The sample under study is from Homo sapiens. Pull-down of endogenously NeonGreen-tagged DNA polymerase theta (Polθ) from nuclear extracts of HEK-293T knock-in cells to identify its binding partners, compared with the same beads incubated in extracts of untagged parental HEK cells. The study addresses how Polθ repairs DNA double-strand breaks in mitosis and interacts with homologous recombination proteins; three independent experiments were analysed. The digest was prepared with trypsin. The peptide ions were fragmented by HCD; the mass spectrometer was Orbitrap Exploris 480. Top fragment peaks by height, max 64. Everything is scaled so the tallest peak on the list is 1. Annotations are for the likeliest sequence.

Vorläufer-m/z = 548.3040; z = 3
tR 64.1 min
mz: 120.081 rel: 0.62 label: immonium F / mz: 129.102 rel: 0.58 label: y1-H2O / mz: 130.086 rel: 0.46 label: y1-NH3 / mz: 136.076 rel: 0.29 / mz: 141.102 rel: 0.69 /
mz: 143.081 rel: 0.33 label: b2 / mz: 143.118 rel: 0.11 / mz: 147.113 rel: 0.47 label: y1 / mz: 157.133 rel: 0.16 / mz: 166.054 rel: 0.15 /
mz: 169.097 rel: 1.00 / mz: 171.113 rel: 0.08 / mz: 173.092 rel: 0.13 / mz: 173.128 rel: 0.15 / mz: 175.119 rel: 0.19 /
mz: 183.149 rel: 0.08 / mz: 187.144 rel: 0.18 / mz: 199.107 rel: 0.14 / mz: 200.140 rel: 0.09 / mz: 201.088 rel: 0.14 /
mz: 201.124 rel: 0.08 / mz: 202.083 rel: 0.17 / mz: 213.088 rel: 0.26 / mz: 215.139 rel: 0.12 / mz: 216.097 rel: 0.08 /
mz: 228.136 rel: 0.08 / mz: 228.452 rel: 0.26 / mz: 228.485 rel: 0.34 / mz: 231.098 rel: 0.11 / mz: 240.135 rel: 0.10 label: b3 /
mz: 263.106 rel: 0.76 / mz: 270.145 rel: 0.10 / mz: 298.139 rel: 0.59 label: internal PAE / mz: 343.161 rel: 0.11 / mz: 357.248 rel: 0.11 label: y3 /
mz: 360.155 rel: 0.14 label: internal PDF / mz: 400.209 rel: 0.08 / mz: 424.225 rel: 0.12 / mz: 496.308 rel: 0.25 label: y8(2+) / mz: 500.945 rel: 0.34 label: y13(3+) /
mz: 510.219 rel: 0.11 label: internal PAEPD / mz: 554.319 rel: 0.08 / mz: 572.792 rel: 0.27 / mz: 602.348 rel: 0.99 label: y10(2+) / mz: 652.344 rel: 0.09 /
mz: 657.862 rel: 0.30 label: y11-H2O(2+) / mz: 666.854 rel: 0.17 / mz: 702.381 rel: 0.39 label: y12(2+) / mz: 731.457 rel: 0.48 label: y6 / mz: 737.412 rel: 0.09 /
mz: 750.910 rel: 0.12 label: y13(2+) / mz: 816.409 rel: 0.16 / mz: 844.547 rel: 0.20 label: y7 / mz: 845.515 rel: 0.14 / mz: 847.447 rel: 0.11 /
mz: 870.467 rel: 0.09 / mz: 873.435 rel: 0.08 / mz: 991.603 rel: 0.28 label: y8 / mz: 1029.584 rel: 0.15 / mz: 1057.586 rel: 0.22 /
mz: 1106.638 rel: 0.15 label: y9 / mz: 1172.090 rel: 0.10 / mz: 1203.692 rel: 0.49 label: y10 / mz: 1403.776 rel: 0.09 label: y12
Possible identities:
1) AAPAEPDFIFRAPIK [confident]
Modified residues: none
Calculated mass: 1641.8879 Da
Matched intensity: 49%
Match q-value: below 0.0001
Source protein: E3 ubiquitin-protein ligase RNF169 (RNF169, Q8NCN4)
Protein positions: 162-176
Species: Homo sapiens
Order not shown by the fragments: A4-E5, F10-A12, P13-I14